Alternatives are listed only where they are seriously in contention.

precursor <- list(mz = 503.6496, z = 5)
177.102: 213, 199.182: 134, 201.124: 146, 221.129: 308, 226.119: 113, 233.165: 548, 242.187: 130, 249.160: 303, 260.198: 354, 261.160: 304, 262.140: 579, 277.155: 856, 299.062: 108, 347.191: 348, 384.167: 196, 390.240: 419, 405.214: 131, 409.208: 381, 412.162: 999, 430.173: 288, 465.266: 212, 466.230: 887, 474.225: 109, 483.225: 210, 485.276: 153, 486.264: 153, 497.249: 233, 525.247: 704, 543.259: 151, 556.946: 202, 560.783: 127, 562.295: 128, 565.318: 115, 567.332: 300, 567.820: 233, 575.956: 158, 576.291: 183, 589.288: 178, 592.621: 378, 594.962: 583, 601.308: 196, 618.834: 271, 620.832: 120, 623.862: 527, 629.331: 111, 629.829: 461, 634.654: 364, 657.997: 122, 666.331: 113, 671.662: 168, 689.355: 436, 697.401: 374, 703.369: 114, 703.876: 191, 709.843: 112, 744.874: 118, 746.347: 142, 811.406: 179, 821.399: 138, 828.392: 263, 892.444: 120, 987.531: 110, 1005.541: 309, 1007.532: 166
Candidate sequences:
  EYHLPVNREPNSLHGGFTGFDK, 0.90
Modifications: none
Molecular formula: C113H164N32O34
Calculated mass: 2513.2088 Da
Error: +1.1 ppm
Cleavages seen: 8 of 21
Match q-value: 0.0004
Species: Mus musculus
Residues whose order the peaks leave open: E1-H3, P5-V6, N7-L13, G15-T18, D21-K22
Assignments:
177.102: 213 = ?, 199.182: 134 = ?, 201.124: 146 = ?, 221.129: 308 = ?, 226.119: 113 = ?, 233.165: 548 = ?, 242.187: 130 = ?, 249.160: 303 = ?, 260.198: 354 = ?, 261.160: 304 = ?, 262.140: 579 = y2, 277.155: 856 = ?, 299.062: 108 = ?, 347.191: 348 = ?, 384.167: 196 = ?, 390.240: 419 = ?, 405.214: 131 = ?, 409.208: 381 = y3, 412.162: 999 = b3-H2O, 430.173: 288 = b3, 465.266: 212 = ?, 466.230: 887 = y4, 474.225: 109 = y9-H2O^2, 483.225: 210 = y9^2, 485.276: 153 = ?, 486.264: 153 = ?, 497.249: 233 = int. NREP, 525.247: 704 = b4-H2O, 543.259: 151 = b4, 556.946: 202 = ?, 560.783: 127 = b9-H2O^2, 562.295: 128 = ?, 565.318: 115 = ?, 567.332: 300 = ?, 567.820: 233 = ?, 575.956: 158 = ?, 576.291: 183 = ?, 589.288: 178 = ?, 592.621: 378 = y16^3, 594.962: 583 = ?, 601.308: 196 = ?, 618.834: 271 = ?, 620.832: 120 = ?, 623.862: 527 = ?, 629.331: 111 = ?, 629.829: 461 = ?, 634.654: 364 = ?, 657.997: 122 = y18^3, 666.331: 113 = b11-H2O^2, 671.662: 168 = ?, 689.355: 436 = ?, 697.401: 374 = ?, 703.369: 114 = ?, 703.876: 191 = ?, 709.843: 112 = b12-H2O^2, 744.874: 118 = ?, 746.347: 142 = ?, 811.406: 179 = ?, 821.399: 138 = ?, 828.392: 263 = y8, 892.444: 120 = ?, 987.531: 110 = ?, 1005.541: 309 = ?, 1007.532: 166 = ?

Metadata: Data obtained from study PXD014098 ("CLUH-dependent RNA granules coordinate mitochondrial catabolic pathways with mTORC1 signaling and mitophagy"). The sample under study is from Mus musculus. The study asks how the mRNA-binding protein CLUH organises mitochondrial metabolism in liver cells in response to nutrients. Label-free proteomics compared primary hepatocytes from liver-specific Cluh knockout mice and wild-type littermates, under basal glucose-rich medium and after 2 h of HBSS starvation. Protein digestion was performed with trypsin. The instrument in this experiment was Q Exactive; ions were fragmented by HCD.